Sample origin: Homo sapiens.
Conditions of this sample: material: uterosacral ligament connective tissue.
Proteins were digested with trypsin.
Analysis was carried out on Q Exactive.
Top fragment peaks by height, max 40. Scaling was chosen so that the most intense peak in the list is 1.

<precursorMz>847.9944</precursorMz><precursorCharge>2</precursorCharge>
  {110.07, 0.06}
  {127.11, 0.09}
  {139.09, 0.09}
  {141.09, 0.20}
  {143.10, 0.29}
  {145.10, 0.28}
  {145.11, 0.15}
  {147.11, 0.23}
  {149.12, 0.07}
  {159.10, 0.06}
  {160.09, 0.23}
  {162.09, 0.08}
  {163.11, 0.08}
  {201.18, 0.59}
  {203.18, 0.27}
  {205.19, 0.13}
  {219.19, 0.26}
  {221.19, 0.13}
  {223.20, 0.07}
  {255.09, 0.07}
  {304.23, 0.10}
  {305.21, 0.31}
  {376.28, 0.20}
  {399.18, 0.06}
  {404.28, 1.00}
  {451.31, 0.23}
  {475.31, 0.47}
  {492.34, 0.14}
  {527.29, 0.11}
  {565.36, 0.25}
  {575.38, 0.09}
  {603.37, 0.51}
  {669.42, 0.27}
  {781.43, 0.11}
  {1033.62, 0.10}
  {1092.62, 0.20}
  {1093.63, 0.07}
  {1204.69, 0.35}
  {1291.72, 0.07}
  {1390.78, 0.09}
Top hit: [iTRAQ8plex]-VAQPTITDNK[iTRAQ8plex] 99%
Modifications: an iTRAQ 8-plex tag on the N-terminus and an iTRAQ 8-plex tag on K10; Chemical formula: C60[13C]14H127N19[15N]2O23; Calculated mass: 1693.9824 Da; Explained intensity: 42%; Bond coverage: 6 of 9; Protein match: Filamin-A (FLNA, P21333); Residues: 1815-1824
Fragment matches: [(305.21, "intact tag"), (376.28, "a1"), (404.28, "b1"), (451.31, "y1"), (475.31, "b2"), (565.36, "y2"), (575.38, "a3"), (603.37, "b3"), (781.43, "y4"), (1092.62, "y7"), (1291.72, "y9")]